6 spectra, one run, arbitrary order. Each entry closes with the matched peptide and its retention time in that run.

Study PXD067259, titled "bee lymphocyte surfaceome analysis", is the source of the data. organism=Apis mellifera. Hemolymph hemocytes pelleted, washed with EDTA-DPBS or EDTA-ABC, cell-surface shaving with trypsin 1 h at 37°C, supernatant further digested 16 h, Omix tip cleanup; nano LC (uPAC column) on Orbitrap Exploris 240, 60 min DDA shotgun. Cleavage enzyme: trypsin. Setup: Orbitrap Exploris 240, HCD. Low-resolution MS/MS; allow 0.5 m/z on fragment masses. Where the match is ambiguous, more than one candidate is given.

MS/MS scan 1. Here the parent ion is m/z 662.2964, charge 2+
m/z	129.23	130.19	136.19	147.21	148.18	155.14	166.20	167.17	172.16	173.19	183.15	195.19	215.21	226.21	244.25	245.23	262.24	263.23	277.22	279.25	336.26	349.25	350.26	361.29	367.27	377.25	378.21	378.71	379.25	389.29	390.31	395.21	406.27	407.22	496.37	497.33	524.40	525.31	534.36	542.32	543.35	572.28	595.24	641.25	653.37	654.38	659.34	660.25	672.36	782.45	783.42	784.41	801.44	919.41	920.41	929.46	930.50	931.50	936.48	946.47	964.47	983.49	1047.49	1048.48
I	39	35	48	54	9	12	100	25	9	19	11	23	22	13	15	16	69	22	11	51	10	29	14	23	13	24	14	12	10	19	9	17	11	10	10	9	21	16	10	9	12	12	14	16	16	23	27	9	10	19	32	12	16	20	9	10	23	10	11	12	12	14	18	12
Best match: EAGHFEEYVDK
Posterior probability: 99%
Ions assigned: y1-18 129.23, imm. Y 136.19, y1 147.21, a2 173.19, b2-18 183.15, y2-18 244.25, y2-17 245.23, y2 262.24, y3 361.29, a4 367.27, b4-18 377.25, b4 395.21, y4 524.40, b5 542.32, y6 782.45, y7 929.46
Elution time: 13.4 minutes

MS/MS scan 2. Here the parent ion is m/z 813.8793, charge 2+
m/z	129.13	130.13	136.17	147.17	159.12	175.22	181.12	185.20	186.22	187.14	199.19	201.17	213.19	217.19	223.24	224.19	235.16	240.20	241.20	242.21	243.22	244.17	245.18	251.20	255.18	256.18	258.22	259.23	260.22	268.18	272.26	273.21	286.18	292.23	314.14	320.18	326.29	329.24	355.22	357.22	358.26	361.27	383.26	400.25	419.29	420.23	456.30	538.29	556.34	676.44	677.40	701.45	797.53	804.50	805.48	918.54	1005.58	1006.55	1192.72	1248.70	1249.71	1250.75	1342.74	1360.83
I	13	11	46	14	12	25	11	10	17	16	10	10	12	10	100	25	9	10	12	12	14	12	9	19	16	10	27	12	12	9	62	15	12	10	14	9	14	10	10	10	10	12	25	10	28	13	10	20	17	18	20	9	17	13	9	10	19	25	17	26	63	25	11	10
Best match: SYQGGESNQGSLFPR
Posterior probability: 99%
Ions assigned: imm. Y 136.17, y1 175.22, a2 223.24, b2 251.20, y2-17 255.18, y2 272.26, b3-18 361.27, y3 419.29, y6 676.44, y7 804.50, y8 918.54, y9 1005.58, y12 1248.70
Elution time: 20.0 minutes

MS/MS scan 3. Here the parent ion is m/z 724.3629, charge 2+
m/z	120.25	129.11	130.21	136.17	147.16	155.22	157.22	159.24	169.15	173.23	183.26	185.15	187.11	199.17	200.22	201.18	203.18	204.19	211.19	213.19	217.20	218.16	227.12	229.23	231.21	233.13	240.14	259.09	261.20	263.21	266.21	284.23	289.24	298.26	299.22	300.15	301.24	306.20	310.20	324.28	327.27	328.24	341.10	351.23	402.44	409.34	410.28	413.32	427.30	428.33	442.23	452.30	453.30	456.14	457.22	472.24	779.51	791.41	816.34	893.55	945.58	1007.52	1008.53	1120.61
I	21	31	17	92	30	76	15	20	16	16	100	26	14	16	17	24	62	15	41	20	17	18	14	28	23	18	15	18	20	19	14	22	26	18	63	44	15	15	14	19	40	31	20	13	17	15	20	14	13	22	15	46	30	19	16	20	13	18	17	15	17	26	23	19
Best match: VMPLSEEEMIAAK
Posterior probability: 99%
Ions assigned: y1-18 129.11, y1 147.16, y2-18 200.22, y2-17 201.18, a2 203.18, b2-18 213.19, y2 218.16, b2 231.21, y3 289.24, b3-18 310.20, y4 402.44, a4 413.32, y7 791.41, y9 1007.52, y10 1120.61
Elution time: 31.0 minutes

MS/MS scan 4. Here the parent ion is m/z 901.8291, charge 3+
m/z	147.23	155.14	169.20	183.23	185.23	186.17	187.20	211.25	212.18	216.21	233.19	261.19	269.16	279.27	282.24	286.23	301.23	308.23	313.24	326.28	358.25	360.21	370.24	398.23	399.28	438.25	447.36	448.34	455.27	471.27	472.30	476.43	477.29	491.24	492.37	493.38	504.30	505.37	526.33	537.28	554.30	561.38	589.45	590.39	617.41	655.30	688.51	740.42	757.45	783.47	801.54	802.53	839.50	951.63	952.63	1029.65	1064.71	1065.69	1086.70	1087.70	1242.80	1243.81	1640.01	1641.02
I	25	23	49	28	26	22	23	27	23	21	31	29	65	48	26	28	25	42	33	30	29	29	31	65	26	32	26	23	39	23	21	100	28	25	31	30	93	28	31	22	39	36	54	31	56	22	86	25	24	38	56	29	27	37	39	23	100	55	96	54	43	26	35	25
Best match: YPSKPPLPAIPGNEGVGEVIAIGSNVK
Posterior probability: 99%
Ions assigned: y1 147.23, a2 233.19, b2 261.19, y3 360.21, y4 447.36, b4 or b9^2 476.43, y5 504.30, y5 13C 505.37, y6 617.41, y7 688.51, b7 783.47, y8 801.54, y8 13C 802.53, b9 951.63, y10 1029.65, b10 1064.71, b10 13C 1065.69, y11 1086.70, y11 13C 1087.70, y13 1242.80, y13 13C 1243.81, y17 1640.01, y17 13C 1641.02
Elution time: 48.1 minutes

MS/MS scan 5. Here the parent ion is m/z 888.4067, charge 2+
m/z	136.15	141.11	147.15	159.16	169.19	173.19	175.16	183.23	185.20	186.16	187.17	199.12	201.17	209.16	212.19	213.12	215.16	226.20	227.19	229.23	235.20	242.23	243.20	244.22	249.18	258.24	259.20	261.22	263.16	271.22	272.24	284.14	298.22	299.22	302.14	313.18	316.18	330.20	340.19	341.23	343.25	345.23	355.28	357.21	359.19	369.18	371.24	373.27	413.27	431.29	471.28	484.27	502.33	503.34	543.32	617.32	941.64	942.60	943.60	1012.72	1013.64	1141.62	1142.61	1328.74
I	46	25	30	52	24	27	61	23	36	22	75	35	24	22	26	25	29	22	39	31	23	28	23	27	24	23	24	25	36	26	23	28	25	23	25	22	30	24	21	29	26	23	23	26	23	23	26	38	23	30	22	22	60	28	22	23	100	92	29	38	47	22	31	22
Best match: GEFDGEEAPNIDEVVR
Posterior probability: 98%
Ions assigned: a2 159.16, b2-18 169.19, y1 175.16, b2 187.17, b3-18 316.18, y3-18 355.28, y3 373.27, b4-18 431.29, y8^2 471.28, y4-18 484.27, y4 502.33, b6-18 or y5 617.32, y8 941.64, y9 1012.72, y10 1141.62
Elution time: 33.7 minutes

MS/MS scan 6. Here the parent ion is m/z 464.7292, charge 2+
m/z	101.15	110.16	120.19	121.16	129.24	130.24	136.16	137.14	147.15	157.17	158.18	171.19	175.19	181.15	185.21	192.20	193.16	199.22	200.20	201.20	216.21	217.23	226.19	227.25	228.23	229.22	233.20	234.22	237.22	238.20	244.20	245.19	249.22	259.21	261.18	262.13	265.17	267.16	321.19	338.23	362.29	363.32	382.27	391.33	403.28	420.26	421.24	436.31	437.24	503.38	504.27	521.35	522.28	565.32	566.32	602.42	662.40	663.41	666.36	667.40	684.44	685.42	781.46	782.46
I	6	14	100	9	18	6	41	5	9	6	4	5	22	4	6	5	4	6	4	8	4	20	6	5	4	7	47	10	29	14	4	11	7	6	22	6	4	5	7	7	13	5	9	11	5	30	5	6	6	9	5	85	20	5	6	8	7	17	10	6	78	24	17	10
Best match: FPYTGSTR
Posterior probability: 99%
Ions assigned: imm. Y 136.16, y1-18 157.17, y1 175.19, a2 217.23, b2 245.19, y2-17 259.21, y5^2 261.18, y7-18^2 382.27, y7^2 391.33, y4-17 403.28, y4 420.26, y4 13C 421.24, y5-18 503.38, y5 521.35, y5 13C 522.28, b5 566.32, y6-18 666.36, y6 684.44, y6 13C 685.42, y7 781.46, y7 13C 782.46
Elution time: 11.8 minutes